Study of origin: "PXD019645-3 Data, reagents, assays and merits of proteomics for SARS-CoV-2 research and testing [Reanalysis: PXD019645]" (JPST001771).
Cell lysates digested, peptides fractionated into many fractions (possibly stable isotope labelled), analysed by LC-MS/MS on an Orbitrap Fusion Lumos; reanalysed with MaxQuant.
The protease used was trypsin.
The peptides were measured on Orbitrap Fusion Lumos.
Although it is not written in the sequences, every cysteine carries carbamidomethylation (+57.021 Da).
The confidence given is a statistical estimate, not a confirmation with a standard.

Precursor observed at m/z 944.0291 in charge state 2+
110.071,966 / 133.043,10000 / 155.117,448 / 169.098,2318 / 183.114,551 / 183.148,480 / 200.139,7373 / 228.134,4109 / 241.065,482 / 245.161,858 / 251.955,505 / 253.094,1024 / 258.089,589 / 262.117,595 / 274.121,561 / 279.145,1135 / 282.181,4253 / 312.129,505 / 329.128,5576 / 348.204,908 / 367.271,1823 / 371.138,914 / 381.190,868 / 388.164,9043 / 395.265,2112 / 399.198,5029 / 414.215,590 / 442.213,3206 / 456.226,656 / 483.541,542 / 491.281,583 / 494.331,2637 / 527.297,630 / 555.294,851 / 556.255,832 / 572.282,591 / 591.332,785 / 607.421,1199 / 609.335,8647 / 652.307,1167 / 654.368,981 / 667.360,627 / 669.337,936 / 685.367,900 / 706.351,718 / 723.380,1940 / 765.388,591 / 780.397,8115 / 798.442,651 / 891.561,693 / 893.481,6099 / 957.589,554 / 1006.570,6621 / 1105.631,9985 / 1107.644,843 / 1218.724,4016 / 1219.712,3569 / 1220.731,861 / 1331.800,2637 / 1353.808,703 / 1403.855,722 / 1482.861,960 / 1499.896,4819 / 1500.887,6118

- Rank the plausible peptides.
  - NLCPALIVILGNPIHDK (99%)

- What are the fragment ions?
  399.198 = y3+, 609.335 = y5+, 723.380 = y6+, 780.397 = y7+, 893.481 = y8+, 1006.570 = y9+, 1105.631 = y10+, 1218.724 = y11+, 1331.800 = y12+, 1499.896 = y14+, 228.134 = b2+, 388.164 = b3+, 556.255 = b5+, 669.337 = b6+, 1107.644 = b10+, 381.190 = y3-H2O+, 591.332 = y5-H2O+, 706.351 = y6-NH3+, 1482.861 = y14-NH3+, 371.138 = b3-NH3+, 652.307 = b6-NH3+, 765.388 = b7-NH3+, 200.139 = a2+, 169.098 = internal-PA, 253.094 = internal-HD, 258.089 = internal-CP, 274.121 = internal-LC, 282.181 = internal-PAL, 329.128 = internal-CPA, 348.204 = internal-PIH, 395.265 = internal-PALI, 442.213 = internal-LCPA, 494.331 = internal-PALIV, 607.421 = internal-PALIVI, 110.071 = immonium H, 133.043 = immonium C(cam), 1500.887 = y14+ 13C